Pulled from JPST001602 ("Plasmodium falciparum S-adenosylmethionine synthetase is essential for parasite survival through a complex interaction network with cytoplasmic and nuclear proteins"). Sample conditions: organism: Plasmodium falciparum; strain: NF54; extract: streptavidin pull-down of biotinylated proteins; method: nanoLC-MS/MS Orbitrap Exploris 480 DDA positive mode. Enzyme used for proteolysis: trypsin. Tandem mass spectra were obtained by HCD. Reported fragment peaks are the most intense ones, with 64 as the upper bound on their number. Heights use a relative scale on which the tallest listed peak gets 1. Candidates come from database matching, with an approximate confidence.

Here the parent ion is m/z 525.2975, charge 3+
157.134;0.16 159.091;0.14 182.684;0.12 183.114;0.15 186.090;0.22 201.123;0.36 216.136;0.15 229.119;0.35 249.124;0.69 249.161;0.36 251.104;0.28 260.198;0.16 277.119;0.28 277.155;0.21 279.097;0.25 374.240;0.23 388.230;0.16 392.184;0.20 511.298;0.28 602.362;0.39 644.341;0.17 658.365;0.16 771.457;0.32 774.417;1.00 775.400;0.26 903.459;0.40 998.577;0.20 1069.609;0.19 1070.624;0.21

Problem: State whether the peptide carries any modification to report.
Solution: Modifications to report: none.

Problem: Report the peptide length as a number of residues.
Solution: 13 residues in total.

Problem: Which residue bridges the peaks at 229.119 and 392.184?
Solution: The gap comes to 163.065. The residue that fits is tyrosine (Y), residue mass 163.063.

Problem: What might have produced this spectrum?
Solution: IDYLANILFHLNK (99%)

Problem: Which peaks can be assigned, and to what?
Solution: {"a2": 201.12, "b2": 229.12, "y3": 374.24, "b3": 392.18, "y4": 511.30, "y5": 658.37, "y6": 771.46, "y8": 998.58, "y9": 1069.61}

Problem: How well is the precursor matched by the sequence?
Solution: The computed m/z is 525.2961; the error is therefore +2.7 ppm.

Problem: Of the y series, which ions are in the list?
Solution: y3, y4, y5, y6, y8 and y9.

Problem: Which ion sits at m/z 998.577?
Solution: m/z 998.577 is y8: the last 8 residues (NILFHLNK), charge 1+.